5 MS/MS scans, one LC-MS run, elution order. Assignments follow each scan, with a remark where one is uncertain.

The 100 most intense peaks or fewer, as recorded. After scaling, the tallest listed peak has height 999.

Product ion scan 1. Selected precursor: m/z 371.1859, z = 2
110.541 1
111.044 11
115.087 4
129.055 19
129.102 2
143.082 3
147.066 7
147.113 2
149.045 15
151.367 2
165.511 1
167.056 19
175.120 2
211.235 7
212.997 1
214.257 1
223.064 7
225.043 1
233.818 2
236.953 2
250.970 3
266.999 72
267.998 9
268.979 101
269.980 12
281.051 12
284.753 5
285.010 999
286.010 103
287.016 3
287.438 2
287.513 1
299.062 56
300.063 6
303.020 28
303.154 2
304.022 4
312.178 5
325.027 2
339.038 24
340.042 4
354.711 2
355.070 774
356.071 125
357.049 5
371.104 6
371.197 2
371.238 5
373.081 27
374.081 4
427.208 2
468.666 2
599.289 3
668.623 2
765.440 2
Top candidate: AAATDHR 60%
Peak assignments: a2 115.087 | b2 143.082 | y1 175.120 | y2 312.178 | y3 427.208 | y5 599.289

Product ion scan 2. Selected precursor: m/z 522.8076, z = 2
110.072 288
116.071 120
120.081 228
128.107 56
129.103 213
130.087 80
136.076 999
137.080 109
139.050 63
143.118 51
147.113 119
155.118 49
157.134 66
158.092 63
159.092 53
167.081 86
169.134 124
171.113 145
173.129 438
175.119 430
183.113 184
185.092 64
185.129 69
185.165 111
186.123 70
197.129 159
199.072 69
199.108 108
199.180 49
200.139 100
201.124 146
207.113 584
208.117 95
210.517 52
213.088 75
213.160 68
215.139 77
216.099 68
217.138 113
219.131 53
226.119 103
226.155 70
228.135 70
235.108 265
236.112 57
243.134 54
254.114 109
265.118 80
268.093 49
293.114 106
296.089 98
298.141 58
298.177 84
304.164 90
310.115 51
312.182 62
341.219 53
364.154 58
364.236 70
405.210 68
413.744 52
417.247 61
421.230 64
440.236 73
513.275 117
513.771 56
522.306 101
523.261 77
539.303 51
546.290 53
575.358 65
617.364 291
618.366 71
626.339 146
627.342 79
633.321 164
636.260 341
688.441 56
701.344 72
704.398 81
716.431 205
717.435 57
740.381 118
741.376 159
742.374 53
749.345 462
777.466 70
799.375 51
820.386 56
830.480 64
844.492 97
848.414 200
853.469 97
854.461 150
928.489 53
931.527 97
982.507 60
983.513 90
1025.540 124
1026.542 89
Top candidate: LSQVSLLER 99%
Peak assignments: y1-NH3 158.092 | a2 173.129 | y1 175.119 | b2-H2O 183.113 | b2 201.124 | y2 304.164 | y7-H2O++ 413.744 | y3 417.247 | y5 617.364 | y5 13C 618.366 | y6 716.431 | y6 13C 717.435 | y7 844.492 | b8-NH3 853.469 | y8 931.527

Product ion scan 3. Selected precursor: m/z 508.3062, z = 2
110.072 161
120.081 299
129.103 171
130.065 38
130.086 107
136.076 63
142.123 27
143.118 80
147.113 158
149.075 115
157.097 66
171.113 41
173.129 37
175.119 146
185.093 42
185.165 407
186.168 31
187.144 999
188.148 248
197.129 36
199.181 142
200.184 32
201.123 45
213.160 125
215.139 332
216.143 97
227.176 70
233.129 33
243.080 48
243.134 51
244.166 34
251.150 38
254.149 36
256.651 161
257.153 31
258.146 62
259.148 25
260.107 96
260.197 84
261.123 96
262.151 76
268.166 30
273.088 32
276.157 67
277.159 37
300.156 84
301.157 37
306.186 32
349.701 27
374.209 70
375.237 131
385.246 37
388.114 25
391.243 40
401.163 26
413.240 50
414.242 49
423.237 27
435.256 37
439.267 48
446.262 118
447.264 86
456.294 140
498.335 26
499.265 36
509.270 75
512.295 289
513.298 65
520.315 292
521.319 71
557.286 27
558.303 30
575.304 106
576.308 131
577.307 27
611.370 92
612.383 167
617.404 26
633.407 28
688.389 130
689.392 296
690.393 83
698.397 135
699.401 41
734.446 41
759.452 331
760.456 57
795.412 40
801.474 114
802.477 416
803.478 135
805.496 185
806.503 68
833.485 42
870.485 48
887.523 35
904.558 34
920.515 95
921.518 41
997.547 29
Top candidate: TLILEGLEK 99%
Peak assignments: y1-H2O 129.103 | y1-NH3 130.086 | y1 147.113 | a2 187.144 | a2 13C 188.148 | b2-H2O 197.129 | b2 215.139 | b2 13C 216.143 | y2-H2O 258.146 | y2-H2O 13C 259.148 | y2 276.157 | int LEG 300.156 | int LEG 13C 301.157 | int ILEG 413.240 | y4 446.262 | y5 575.304 | y6 688.389 | y7 801.474

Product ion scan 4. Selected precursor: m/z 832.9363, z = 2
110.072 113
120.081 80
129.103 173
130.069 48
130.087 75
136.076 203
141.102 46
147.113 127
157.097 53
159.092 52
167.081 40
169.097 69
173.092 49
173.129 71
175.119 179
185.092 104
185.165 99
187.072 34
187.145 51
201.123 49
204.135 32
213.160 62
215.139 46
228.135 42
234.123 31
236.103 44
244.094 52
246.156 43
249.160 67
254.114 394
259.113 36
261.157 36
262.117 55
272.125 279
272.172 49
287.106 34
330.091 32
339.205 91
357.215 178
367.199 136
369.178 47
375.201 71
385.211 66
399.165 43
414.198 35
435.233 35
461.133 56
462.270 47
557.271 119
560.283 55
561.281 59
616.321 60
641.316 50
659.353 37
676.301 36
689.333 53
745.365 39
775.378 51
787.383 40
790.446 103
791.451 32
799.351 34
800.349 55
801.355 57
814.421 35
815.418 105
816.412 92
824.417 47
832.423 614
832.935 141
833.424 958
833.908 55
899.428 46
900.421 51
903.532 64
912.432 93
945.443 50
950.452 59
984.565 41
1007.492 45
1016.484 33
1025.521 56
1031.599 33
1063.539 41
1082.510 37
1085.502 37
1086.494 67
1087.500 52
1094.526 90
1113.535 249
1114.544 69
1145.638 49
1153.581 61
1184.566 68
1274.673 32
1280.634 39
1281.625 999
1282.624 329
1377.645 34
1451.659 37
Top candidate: YLNENQLSQLSVTR 90%
Peak assignments: Imm-Y 136.076 | y1 175.119 | a2 249.160 | y4 462.270 | y7 790.446 | y7 13C 791.451 | precursor-NH3++ 824.417 | precursor++ 832.935 | y8 903.532 | b8-NH3 945.443 | y9 1031.599 | y10 1145.638 | y11 1274.673
Probably co-isolated: LGDQVQLHVDEAWR [z=2] - b4 414.198 | y4 561.281 | y6 775.378 | y7 912.432 | y8 1025.521 | y9 1153.581

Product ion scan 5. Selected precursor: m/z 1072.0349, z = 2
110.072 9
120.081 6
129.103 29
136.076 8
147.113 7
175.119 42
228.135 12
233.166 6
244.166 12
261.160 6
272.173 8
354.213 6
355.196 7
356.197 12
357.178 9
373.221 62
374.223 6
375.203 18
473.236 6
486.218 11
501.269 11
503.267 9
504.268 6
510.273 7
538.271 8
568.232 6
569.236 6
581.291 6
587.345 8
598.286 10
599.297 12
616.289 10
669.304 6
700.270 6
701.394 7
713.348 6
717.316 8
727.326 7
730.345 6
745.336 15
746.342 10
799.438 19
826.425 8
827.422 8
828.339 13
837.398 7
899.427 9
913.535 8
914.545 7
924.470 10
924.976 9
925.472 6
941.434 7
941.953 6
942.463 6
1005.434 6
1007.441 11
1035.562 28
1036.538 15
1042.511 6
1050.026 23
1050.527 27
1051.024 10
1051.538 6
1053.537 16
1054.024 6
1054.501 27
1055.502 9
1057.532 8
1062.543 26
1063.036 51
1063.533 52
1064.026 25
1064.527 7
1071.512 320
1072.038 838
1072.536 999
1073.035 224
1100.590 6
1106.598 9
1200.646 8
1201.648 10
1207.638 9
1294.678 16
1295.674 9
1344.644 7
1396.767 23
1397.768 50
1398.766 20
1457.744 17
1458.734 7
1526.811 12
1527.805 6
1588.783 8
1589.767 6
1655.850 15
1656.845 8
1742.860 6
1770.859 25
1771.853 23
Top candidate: LFNYMYSTAPRPSLEPTR 99%
Peak assignments: Imm-F 120.081 | Imm-Y 136.076 | y1 175.119 | a2 233.166 | b2 261.160 | y3-NH3 356.197 | int STAP 357.178 | y3 373.221 | y3 13C 374.223 | b3 375.203 | a4 510.273 | b4 538.271 | b5 669.304 | y7 799.438 | y16++ 941.953 | y16++ 13C 942.463 | y9-NH3 1035.562 | precursor-H2O++ 1063.036 | precursor-H2O++ 13C 1063.533 | precursor-H2O++ 13C2 1064.026 | precursor-H2O++ 13C3 1064.527 | precursor++ 1072.038 | precursor++ 13C 1072.536 | precursor++ 13C2 1073.035 | y10-NH3 1106.598 | y11-NH3 1207.638 | y12-NH3 1294.678 | y12-NH3 13C 1295.674 | b11 1344.644 | y13-NH3 1457.744 | y14-NH3 1588.783 | a15 1742.860 | b15 1770.859 | b15 13C 1771.853

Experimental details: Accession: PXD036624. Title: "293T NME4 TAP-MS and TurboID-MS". The biological material was derived from Homo sapiens. Stable HEK293T cells expressing SFB-tagged or TurboID-fused NME4; membrane and soluble fractions pooled; affinity purification (TAP or streptavidin); SDS-PAGE gel bands in-gel trypsin digested; nano reverse-phase C18 LC-MS/MS on an Orbitrap. Sample details: strain: HEK293T; material: cells; treatment: bait: NME4. Proteolytic enzyme: trypsin. Tandem mass spectra were obtained on Q Exactive HF by means of HCD fragmentation.